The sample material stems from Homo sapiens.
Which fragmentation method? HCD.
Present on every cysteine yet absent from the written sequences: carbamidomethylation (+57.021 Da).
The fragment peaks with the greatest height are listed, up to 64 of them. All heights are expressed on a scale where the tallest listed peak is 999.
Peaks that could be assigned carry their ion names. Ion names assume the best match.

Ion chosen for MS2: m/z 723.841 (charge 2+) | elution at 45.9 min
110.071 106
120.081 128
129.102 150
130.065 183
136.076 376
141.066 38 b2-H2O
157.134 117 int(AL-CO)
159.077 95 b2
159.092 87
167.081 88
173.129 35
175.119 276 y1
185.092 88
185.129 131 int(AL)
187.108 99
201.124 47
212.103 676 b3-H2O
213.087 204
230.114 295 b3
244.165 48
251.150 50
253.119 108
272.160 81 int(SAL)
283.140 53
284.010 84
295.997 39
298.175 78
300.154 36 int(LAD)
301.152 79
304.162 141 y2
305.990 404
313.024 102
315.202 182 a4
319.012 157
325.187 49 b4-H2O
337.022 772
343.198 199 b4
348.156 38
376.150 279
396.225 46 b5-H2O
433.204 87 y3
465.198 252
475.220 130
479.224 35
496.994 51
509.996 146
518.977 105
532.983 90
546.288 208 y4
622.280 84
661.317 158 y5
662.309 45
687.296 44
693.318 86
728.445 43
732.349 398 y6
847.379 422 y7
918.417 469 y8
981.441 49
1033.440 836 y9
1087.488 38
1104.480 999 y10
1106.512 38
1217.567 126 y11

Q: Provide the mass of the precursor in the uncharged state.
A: Result 1445.667 Da; calc: (m/z − 1.00728) × 2.

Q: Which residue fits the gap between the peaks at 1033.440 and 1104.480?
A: The difference is 71.040, which corresponds to alanine (A), residue mass 71.037.

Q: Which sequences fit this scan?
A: ASALADADADLEER - 99%